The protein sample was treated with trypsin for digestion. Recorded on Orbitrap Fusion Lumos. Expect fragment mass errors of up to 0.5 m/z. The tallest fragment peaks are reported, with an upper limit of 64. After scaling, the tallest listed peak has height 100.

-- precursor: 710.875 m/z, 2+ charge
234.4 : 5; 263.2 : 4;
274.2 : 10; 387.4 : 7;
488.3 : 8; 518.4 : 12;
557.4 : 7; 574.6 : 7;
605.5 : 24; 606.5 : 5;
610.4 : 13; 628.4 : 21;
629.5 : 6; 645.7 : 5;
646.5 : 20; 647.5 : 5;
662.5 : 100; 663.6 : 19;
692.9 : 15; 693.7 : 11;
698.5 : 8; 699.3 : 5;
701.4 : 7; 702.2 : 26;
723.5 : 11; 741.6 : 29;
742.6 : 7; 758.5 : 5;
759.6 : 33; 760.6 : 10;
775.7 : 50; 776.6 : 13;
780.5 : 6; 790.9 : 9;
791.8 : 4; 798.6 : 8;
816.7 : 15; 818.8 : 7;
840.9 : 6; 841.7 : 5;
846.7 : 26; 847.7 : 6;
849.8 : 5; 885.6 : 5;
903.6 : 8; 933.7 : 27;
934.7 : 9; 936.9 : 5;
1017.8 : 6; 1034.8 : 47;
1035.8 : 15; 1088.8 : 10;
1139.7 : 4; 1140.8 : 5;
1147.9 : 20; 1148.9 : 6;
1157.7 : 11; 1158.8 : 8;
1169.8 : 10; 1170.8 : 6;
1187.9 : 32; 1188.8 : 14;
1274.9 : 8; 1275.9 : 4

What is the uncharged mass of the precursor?
The expression (m/z − 1.00728) × 2 evaluates to 1419.735 Da.

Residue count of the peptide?
Residue count: 14.

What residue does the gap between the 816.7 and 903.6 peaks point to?
A difference of 86.9 is observed; it matches serine (S), residue mass 87.0.

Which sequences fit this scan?
1. SWITSALGSNAVSK 99%

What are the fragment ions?
y(2) = 234.4; y(5) = 518.4; y(6) = 605.5; y(7) = 662.5; y(8) = 775.7; y(9) = 846.7; y(10) = 933.7; y(11) = 1034.8; y(12) = 1147.9; y(12)^2+ = 574.6; b(2) = 274.2; b(4) = 488.3; b(6) = 646.5; b(7) = 759.6; b(8) = 816.7; b(9) = 903.6; b(11) = 1088.8; b(12) = 1187.9; b(13) = 1274.9; b(5)-H2O = 557.4; b(6)-H2O = 628.4; b(7)-H2O = 741.6; b(8)-H2O = 798.6; b(9)-H2O = 885.6; b(12)-H2O = 1169.8; parent-H2O^2+ = 702.2; y(6) iso1 = 606.5; b(6) iso1 = 647.5; y(7) iso1 = 663.6; b(7) iso1 = 760.6; y(8) iso1 = 776.6; y(9) iso1 = 847.7; y(10) iso1 = 934.7; y(11) iso1 = 1035.8; y(12) iso1 = 1148.9; b(12) iso1 = 1188.8; b(13) iso1 = 1275.9

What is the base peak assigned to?
At m/z 662.5: y(7), corresponding to the last 7 residues (GSNAVSK), charge 1+.

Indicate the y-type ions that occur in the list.
y2, y5, y6, y7, y8, y9, y10, y11 and y12.

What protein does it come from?
Glucose-6-phosphate isomerase (SELMODRAFT_104526, D8RXP9), residues 229 to 242.